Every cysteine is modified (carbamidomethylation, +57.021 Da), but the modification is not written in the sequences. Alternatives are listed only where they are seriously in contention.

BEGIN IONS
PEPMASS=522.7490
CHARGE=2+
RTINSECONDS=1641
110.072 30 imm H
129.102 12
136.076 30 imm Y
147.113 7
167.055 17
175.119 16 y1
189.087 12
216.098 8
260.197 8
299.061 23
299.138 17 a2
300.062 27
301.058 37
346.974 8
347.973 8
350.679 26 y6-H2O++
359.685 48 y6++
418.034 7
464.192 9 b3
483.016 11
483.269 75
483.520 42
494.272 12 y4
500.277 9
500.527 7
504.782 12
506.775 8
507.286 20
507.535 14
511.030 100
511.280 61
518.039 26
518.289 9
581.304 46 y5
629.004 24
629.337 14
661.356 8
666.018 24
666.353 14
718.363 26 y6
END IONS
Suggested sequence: YYHSAFTR [0.99]
Modified residues: none; Calculated monoisotopic mass: 1043.4825 Da; Precursor error: +0.9 ppm; Source protein: Uncharacterized integral membrane protein (A0A0F7SY06); Species: Phaffia rhodozyma; Residues whose order the peaks leave open: A5-T7

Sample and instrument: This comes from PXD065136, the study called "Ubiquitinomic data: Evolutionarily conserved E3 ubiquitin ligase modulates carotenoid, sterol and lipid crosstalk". The sample was obtained from Phaffia rhodozyma. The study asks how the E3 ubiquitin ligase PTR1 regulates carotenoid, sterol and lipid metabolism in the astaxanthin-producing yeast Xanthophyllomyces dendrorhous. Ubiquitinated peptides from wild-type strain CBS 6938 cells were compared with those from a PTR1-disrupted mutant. Sample details: strain: CBS 6938; material: cells; time: 12 h culture; extract: K-ε-GG ubiquitin remnant peptide enrichment. Enzyme used for proteolysis: trypsin. The spectra come from Q Exactive HF-X, and fragmentation was by HCD.